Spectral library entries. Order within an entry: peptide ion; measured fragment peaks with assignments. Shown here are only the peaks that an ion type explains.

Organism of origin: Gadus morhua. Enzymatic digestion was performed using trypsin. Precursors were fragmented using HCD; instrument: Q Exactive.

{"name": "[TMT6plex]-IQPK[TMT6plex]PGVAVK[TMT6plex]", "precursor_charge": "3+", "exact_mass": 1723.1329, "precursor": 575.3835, "peaks": {"228.134": [4, "internal GVA"], "230.170": [100, "whole tag"], "315.258": [14, "a1"], "343.253": [24, "b1"], "376.275": [42, "y1"], "463.315": [16, "b4^2+"], "471.311": [22, "b2"], "475.343": [10, "y2"], "540.352": [4, "b6^2+"], "546.380": [15, "y3"], "578.895": [4, "y7^2+"], "589.885": [7, "b7^2+"], "625.404": [8, "b8^2+"], "627.420": [22, "y8^2+"], "674.938": [4, "b9^2+"], "682.936": [11, "y9-NH3^2+"], "691.449": [5, "y9^2+"], "799.522": [41, "y6"]}}
Certainty: confident, 99%

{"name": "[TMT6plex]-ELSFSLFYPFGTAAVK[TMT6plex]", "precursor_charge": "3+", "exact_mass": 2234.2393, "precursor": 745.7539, "peaks": {"120.081": [80, "immonium F"], "136.076": [63, "immonium Y"], "217.134": [44, "internal PF-CO"], "230.170": [29, "whole tag"], "233.128": [3, "internal YP-CO"], "245.129": [19, "internal PF"], "261.123": [3, "internal YP"], "302.150": [18, "internal PFG"], "331.218": [3, "a1"], "359.213": [14, "b1"], "376.276": [84, "y1"], "379.243": [2, "y6-H2O^2+"], "403.198": [9, "internal PFGT"], "444.302": [3, "a2"], "472.297": [17, "b2"], "474.235": [4, "internal PFGTA"], "475.344": [58, "y2"], "501.302": [5, "y8-H2O^2+"], "510.308": [7, "y8^2+"], "541.319": [5, "b3-H2O"], "545.272": [5, "internal PFGTAA"], "546.381": [72, "y3"], "559.329": [25, "b3"], "617.419": [41, "y4"], "678.403": [6, "a4"], "688.386": [7, "b4-H2O"], "700.456": [2, "y5-H2O"], "706.398": [28, "b4"], "718.467": [21, "y5"], "757.477": [10, "y6-H2O"], "765.434": [8, "y12^2+"], "775.420": [51, "b5-H2O"], "775.487": [48, "y6"], "793.430": [89, "b5"], "878.519": [18, "a6"], "888.504": [41, "b6-H2O"], "904.546": [6, "y7-H2O"], "906.514": [100, "b6"], "922.556": [21, "y7"], "1001.598": [12, "y8-H2O"], "1019.609": [48, "y8"], "1025.587": [17, "a7"], "1035.572": [2, "b7-H2O"], "1053.582": [80, "b7"], "1182.673": [3, "y9"], "1188.651": [9, "a8"], "1216.646": [22, "b8"]}}
Certainty: confident, 99%